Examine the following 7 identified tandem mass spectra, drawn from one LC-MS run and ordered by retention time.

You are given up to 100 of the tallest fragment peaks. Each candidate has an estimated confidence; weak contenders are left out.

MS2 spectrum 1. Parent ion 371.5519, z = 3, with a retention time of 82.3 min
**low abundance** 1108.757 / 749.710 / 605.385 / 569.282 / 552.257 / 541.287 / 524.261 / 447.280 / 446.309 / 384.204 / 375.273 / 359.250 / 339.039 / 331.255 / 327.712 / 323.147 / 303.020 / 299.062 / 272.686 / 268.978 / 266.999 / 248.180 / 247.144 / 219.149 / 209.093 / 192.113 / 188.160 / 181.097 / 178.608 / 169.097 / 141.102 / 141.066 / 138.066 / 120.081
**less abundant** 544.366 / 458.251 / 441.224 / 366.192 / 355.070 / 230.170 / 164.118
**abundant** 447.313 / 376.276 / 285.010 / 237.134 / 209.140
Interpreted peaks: 120.081: imm(F), 141.102: internal PA-CO, 169.097: internal PA, 209.140: a2, 219.149: internal VF-CO, 230.170: intact tag, 237.134: b2, 247.144: internal VF, 272.686: y3++, 359.250: y1-NH3, 366.192: b3-H2O, 376.276: y1, 384.204: b3, 441.224: b4, 447.313: y2, 541.287: a5, 544.366: y3, 552.257: b5-NH3, 569.282: b5
Potential peptides: {"HVFGQPAK[TMT6plex]": "very high"}

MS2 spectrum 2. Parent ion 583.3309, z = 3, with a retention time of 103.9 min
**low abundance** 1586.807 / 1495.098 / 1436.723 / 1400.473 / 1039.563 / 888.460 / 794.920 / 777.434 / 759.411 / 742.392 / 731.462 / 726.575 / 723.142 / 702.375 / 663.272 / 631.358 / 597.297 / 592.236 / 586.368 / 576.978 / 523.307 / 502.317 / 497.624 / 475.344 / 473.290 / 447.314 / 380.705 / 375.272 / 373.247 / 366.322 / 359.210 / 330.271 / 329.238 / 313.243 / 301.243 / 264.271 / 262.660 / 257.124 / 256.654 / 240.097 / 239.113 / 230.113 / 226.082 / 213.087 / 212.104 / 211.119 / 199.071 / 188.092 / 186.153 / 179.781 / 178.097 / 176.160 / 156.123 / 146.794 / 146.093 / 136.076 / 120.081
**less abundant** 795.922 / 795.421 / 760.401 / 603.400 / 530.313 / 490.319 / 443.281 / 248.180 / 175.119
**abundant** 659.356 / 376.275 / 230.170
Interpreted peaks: 212.104: internal TQ-H2O, 230.113: internal TQ, 230.170: intact tag, 257.124: internal QQ, 301.243: a1, 329.238: b1, 376.275: y1, 443.281: b2, 473.290: y2-NH3, 490.319: y2, 502.317: a3, 530.313: b3, 603.400: y3, 631.358: a4, 659.356: b4, 731.462: y4, 742.392: b5-H2O, 760.401: b5, 888.460: b6
Potential peptides: {"[TMT6plex]-VNSETQQQLNK[TMT6plex] with an M+1 precursor": "very high"}

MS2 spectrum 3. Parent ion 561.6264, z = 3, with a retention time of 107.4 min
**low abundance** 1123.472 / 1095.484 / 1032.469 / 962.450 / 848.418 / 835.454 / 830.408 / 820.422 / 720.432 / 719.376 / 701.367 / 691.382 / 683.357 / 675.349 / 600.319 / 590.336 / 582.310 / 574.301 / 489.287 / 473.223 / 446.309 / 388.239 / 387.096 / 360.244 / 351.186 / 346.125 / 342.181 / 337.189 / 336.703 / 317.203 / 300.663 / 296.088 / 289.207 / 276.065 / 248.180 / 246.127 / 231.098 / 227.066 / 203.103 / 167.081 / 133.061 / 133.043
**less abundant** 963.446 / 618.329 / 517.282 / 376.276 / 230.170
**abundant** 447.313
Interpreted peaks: 133.043: imm(C(cam)), 203.103: internal TT, 230.170: intact tag, 231.098: internal ET, 276.065: internal DC[Carbamidomethyl], 289.207: a1, 317.203: b1, 346.125: internal TED, 360.244: a2, 376.276: y1, 388.239: b2, 447.313: y2, 489.287: a3, 517.282: b3, 590.336: a4, 600.319: b4-H2O, 618.329: b4, 691.382: a5, 701.367: b5-H2O, 719.376: b5, 720.432: y4, 820.422: a6, 830.408: b6-H2O, 835.454: y5, 848.418: b6, 963.446: b7, 1095.484: a8, 1123.472: b8
Potential peptides: {"[TMT6plex]-SAETTEDC[Carbamidomethyl]IAK[TMT6plex]": "very high"}

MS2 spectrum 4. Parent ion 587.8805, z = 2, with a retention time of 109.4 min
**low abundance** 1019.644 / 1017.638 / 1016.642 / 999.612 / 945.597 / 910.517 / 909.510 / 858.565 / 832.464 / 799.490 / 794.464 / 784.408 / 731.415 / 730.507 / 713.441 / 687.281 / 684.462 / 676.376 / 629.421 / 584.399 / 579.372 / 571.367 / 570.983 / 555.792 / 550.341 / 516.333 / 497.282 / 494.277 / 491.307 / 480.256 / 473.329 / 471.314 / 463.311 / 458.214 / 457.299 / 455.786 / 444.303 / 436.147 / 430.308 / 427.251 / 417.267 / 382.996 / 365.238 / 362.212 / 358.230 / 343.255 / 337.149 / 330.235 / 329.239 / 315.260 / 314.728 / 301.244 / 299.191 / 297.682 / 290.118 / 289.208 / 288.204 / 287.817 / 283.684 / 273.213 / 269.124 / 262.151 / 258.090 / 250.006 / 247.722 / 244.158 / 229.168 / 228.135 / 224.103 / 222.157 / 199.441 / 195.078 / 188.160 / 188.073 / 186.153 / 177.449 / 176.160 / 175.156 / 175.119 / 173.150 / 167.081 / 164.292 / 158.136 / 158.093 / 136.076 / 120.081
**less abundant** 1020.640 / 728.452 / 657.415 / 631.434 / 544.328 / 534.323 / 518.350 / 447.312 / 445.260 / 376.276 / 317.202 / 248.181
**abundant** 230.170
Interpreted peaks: 230.170: intact tag, 289.208: a1, 317.202: b1, 376.276: y1, 417.267: a2, 427.251: b2-H2O, 445.260: b2, 447.312: y2, 516.333: a3, 518.350: y3, 544.328: b3, 579.372: precursor-NH3++, 629.421: a4, 631.434: y4, 657.415: b4, 728.452: b5, 730.507: y5, 799.490: b6, 858.565: y6
Potential peptides: {"[TMT6plex]-SQVLAAK[TMT6plex]": "very high"}

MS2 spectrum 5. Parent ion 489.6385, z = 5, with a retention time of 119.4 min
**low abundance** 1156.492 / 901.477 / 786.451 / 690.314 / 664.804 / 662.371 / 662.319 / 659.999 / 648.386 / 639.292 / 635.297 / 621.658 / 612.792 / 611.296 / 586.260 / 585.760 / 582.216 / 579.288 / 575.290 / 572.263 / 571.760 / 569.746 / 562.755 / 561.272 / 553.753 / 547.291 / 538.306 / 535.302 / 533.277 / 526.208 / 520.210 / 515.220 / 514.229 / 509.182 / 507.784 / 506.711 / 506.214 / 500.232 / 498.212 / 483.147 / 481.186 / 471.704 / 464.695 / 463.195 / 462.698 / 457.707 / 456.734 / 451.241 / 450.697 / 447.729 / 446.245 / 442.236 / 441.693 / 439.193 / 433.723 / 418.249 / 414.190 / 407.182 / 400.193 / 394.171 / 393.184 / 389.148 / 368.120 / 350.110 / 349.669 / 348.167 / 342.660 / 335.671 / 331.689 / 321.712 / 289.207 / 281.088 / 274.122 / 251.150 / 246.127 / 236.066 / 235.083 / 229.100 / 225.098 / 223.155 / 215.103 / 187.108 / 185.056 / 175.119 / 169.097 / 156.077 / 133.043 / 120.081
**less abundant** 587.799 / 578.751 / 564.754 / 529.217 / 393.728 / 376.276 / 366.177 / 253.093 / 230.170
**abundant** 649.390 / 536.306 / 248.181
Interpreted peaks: 133.043: imm(C(cam)), 230.170: intact tag, 366.177: internal LDH, 368.120: internal DDH, 376.276: y1, 389.148: internal C[Carbamidomethyl]LD, 393.728: y4++, 442.236: y5-H2O++, 451.241: y5++, 483.147: internal DDHD, 507.784: y6++, 514.229: b7++, 526.208: internal C[Carbamidomethyl]LDH, 536.306: y2, 569.746: b8-H2O++, 578.751: b8++, 579.288: y7-NH3++, 587.799: y7++, 635.297: b9++, 649.390: y3, 786.451: y4, 901.477: y5, 1156.492: b8
Potential peptides: {"[TMT6plex]-VDDHDSEEIC[Carbamidomethyl]LDHLC[Carbamidomethyl]K[TMT6plex] with an M+1 precursor": "very high"}

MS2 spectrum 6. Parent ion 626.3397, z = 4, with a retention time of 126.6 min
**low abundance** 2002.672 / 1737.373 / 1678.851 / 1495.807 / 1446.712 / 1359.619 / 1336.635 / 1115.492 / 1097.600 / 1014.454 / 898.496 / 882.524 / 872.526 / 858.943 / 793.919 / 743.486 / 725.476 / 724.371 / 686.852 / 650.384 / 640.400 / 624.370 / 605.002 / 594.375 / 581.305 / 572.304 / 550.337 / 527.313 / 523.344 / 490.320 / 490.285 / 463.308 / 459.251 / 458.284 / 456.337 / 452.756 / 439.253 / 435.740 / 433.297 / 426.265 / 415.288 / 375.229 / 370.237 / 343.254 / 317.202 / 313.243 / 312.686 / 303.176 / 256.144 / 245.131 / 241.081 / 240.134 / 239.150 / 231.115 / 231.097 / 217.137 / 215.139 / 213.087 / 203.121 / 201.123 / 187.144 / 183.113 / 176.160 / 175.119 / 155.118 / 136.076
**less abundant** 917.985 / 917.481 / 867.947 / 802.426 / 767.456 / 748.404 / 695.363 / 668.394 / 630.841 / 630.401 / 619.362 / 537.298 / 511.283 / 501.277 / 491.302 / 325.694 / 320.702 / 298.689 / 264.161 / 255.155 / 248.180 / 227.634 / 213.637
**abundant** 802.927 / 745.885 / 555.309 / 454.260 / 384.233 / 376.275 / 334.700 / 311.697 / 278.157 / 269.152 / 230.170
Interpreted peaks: 187.144: internal TI-CO, 203.121: internal VM-CO, 213.087: internal TE-H2O, 215.139: internal TI, 217.137: internal ML-CO, 227.634: b2++, 230.170: intact tag, 231.097: internal TE, 231.115: internal VM, 245.131: internal ML, 269.152: b3-H2O++, 278.157: b3++, 317.202: b1, 325.694: b4-H2O++, 334.700: b4++, 375.229: b5-H2O++, 376.275: y1, 384.233: b5++, 426.265: a2, 452.756: y5++, 454.260: b2, 491.302: y2, 527.313: a3, 537.298: b3-H2O, 555.309: b3, 572.304: y7-H2O++, 581.305: y7++, 619.362: y3, 630.841: y8++, 640.400: a4, 650.384: b4-H2O, 668.394: b4, 686.852: y9-NH3++, 695.363: y9++, 745.885: y10++, 748.404: y4, 767.456: b5, 793.919: y11-NH3++, 802.426: y11++, 802.927: y11++ iso1, 858.943: y12-H2O++, 867.947: y12++, 898.496: b6, 917.481: y13++, 917.985: y13++ iso1
Potential peptides: {"[TMT6plex]-SHTIVMLTEVQEREQDK[TMT6plex] with an M+1 precursor": "very high"}

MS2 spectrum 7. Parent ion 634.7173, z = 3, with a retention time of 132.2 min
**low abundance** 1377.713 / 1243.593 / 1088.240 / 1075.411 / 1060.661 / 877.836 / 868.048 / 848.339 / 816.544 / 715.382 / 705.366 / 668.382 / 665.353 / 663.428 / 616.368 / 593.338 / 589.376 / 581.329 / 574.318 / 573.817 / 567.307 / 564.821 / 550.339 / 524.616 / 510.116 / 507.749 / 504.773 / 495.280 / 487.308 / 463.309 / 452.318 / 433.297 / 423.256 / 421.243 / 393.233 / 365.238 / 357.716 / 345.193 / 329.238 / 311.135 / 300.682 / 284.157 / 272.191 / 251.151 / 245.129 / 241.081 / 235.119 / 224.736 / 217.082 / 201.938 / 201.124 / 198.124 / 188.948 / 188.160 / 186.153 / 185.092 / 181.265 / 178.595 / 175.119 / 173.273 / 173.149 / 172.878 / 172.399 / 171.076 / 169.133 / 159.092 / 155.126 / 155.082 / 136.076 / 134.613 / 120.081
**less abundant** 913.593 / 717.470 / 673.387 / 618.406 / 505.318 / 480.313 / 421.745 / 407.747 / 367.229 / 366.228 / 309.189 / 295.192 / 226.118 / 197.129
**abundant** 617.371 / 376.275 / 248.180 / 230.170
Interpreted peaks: 120.081: imm(F), 169.133: internal PV-CO, 197.129: internal PV, 198.124: internal PQ-CO, 226.118: internal PQ, 230.170: intact tag, 235.119: internal HP, 245.129: internal FP, 251.151: internal LH, 309.189: b3++, 357.716: b4++, 367.229: b1, 376.275: y1, 421.745: b5++, 452.318: a2, 480.313: b2, 487.308: y2-H2O, 495.280: b6++, 505.318: y2, 589.376: a3, 593.338: b8++, 617.371: b3, 618.406: y3, 717.470: y4, 816.544: y5, 913.593: y6, 1060.661: y7
Potential peptides: {"[TMT6plex]-HLHPQFPVVIEK[TMT6plex]": "very high"}

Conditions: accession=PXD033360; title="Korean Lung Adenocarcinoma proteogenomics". The sample comes from Homo sapiens. Enzyme used for proteolysis: trypsin. Data were collected with HCD fragmentation on Q Exactive.